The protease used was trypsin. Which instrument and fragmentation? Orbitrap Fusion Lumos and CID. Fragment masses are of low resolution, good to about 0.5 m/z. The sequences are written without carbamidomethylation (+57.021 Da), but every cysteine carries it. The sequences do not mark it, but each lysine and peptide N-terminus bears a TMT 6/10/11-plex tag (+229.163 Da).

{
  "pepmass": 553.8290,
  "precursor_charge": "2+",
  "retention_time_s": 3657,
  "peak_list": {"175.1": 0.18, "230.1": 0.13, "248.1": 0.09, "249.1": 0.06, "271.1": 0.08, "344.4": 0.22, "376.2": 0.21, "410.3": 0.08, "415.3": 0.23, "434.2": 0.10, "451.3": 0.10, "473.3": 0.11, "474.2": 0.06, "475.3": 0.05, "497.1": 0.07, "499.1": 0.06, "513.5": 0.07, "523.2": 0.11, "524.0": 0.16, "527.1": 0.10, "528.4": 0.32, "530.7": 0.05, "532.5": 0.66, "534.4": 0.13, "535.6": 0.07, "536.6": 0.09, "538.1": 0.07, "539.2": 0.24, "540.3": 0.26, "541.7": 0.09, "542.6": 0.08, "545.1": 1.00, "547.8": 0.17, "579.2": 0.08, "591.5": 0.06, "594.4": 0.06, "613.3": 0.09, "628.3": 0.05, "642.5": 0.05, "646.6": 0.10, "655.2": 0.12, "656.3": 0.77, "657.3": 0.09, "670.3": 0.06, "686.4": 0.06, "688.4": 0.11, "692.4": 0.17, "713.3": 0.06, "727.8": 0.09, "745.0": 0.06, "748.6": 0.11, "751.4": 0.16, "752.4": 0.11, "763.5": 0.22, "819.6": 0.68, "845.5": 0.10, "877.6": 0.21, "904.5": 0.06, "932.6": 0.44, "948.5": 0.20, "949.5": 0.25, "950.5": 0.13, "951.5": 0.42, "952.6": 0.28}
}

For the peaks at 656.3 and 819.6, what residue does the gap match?
That is a gap of 163.3, so it matches tyrosine (Y) (residue mass 163.1).

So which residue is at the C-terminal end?
R (arginine).

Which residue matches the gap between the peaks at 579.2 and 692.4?
Observed 113.2, residue mass 113.1, matched to leucine or isoleucine (L/I).

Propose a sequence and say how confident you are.
NALQYLR
Estimated confidence: 0.99

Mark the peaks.
p-H2O 2+ 545.1
b4 656.3
b5 819.6
b6 932.6
b3 528.4
b2 415.3
b1 344.4
y6 763.5
y1 175.1
y5 692.4
y3 451.3
b4 M+1 657.3
y2-NH3 271.1
y4 579.2
a6 904.5

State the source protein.
Lumican (LUM, P51884), residues 229 to 235.

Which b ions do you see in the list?
b1, b2, b3, b4, b5 and b6.

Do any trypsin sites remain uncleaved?
None.

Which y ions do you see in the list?
y1, y3, y4, y5 and y6.